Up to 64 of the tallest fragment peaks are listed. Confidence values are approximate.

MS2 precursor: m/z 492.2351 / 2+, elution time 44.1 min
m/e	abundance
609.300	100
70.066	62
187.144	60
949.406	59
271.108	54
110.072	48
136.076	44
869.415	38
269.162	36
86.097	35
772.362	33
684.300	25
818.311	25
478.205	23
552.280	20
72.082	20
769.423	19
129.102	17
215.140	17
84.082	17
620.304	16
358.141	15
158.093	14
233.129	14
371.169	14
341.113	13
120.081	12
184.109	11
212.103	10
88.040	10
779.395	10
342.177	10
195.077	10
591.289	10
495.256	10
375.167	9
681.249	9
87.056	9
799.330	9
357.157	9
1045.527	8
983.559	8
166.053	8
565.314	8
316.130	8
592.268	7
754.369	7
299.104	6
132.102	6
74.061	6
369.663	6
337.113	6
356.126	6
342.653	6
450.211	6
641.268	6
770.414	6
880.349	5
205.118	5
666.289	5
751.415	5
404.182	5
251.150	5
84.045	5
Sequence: NPYGGPEHL
Certainty: 99%
Mods: none
Precursor error: +4.9 ppm
Intensity explained: 47%
Bonds covered: 7 of 8
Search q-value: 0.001
Protein: Transcriptional activator GLI3 (GLI3, P10071)
Organism: Homo sapiens
Marked peaks: 609.30 [y6], 70.07 [imm(P)], 110.07 [imm(H)], 136.08 [imm(Y)], 869.42 [y8], 269.16 [y2], 86.10 [imm(L/I)], 772.36 [y7], 552.28 [y5], 358.14 [b3-NH3], 184.11 [a2], 212.10 [b2], 195.08 [b2-NH3], 591.29 [y6-H2O], 495.26 [y4], 375.17 [b3], 87.06 [a1], 357.16 [b3-H2O], 132.10 [y1], 251.15 [y2-H2O], 84.05 [imm(E-H2O)]

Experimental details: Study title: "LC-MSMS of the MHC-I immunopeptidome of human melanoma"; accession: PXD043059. The sample material stems from Homo sapiens. Sample conditions: extract: MHC class I immunoprecipitated peptides. These peptides were analyzed without prior protease digestion. Acquisition was done on orbitrap.